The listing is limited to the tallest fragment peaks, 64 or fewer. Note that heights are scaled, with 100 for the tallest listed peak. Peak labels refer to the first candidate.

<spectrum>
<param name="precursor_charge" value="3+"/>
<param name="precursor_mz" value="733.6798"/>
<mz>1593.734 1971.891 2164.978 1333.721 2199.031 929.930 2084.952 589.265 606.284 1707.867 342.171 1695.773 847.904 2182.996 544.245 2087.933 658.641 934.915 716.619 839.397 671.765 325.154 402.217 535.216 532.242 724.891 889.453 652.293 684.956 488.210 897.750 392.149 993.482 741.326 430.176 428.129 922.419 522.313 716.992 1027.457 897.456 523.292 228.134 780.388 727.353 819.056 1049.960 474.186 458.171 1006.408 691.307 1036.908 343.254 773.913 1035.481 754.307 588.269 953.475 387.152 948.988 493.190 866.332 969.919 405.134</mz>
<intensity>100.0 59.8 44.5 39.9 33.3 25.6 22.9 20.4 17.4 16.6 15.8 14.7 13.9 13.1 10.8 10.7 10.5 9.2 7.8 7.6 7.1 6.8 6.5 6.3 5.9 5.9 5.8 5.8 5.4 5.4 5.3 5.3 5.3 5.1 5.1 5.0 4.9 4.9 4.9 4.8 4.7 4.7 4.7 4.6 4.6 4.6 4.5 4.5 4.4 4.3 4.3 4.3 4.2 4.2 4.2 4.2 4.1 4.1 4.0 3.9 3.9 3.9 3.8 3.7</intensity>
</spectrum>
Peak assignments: b2 (228.134); b3-NH3 (325.154); b3 (342.171); int. PDMN (458.171); b4-NH3 (488.210); int. DVDY (493.190); y4 (522.313); b5-H2O (588.269); b5-NH3 (589.265); b5 (606.284); y14^2 (847.904); y13 (1593.734); y16 (1971.891)
Peptide: INNYTPDMNREDVDYAIR (80%)

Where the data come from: Organism(s): Homo sapiens. Protein cleavage by trypsin. The experiment used timsTOF Pro as its mass spectrometer. Note that fragments of known charge are reported as if singly charged.